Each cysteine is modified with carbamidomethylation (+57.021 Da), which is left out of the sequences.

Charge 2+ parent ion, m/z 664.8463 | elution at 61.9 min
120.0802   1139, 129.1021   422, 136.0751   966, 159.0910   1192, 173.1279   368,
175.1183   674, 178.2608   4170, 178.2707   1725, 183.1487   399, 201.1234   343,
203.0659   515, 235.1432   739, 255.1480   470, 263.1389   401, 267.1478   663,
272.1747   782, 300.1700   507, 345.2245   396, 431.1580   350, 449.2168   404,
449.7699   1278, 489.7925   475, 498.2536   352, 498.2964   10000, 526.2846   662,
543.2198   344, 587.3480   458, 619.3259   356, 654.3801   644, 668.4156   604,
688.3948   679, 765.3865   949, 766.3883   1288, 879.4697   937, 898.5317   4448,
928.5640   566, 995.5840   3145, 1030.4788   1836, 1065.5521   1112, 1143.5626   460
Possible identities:
#1 SDMPPLTLEGIR (confidence 99%)
Modifications: none | Molecular formula: C57H97N15O19S | Mass error: -1.9 ppm | Protein match: Acyl carrier protein (NDUFAB1, A0A096NHF4) | Position in protein: 69-80
Peaks accounted for: 175.1183 (y_1); 345.2245 (y_3); 587.3480 (y_5); 688.3948 (y_6); 898.5317 (y_8); 449.7699 (y_8²⁺); 995.5840 (y_9); 498.2964 (y_9²⁺); 203.0659 (b_2); 431.1580 (b_4)

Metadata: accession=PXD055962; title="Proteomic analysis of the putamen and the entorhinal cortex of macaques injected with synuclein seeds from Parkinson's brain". Sample conditions: organism: Papio (baboon). The digest was prepared with trypsin. Instrument: Orbitrap Fusion Lumos (fragmentation by HCD).